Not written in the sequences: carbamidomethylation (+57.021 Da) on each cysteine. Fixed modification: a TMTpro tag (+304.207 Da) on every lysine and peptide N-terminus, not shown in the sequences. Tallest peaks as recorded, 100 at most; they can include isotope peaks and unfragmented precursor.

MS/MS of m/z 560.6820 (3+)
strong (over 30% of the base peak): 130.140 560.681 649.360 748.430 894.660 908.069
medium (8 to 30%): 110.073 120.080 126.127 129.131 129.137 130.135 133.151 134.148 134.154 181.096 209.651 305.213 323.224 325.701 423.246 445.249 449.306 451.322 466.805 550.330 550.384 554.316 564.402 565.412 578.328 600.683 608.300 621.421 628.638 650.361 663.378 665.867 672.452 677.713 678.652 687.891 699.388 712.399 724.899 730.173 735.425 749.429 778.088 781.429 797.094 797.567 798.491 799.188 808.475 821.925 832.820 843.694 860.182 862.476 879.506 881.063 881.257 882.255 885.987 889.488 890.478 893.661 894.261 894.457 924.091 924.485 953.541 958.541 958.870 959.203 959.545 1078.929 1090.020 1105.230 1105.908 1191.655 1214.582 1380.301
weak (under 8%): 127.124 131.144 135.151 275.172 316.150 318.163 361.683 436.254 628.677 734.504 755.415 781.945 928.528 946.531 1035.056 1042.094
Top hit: SWAVPTLGLK
Match confidence: near certain
Mass error: -1.5 ppm; Bonds covered: 7 of 9; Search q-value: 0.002; Source protein: Cytochrome c oxidase subunit 2 (MT-CO2, P00403); Organism: Homo sapiens; Observed mass: 1679.024 Da; Specificity: one end was not made by the enzyme; Stretches of unproven order: S1-W2, P5-T6
Fragment assignments: 748.430 is b(4), 130.140 is reporter, 649.360 is b(3), 560.681 is precursor^3, 466.805 is y(6)^2, 451.322 is y(1), 129.137 is reporter, 129.131 is reporter, 126.127 is reporter, 621.421 is y(3), 130.135 is reporter, 550.330 is a(2), 564.402 is y(2), 578.328 is b(2), 133.151 is reporter, 134.148 is reporter, 650.361 is b(3) iso1, 134.154 is reporter, 305.213 is cleaved tag, 749.429 is b(4) iso1, 131.144 is reporter, 928.528 is b(6)-H2O, 946.531 is b(6), 734.504 is y(4), 127.124 is reporter, 135.151 is reporter

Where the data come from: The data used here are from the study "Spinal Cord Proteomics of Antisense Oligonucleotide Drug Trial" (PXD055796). Sampled organism(s): Homo sapiens. Sample conditions: run type: fraction series; material: spinal cord tissue; extract: high-pH reversed-phase peptide fraction; fraction: 43. The digestion used trypsin. Fragment spectra were generated by HCD and measured on Orbitrap Astral.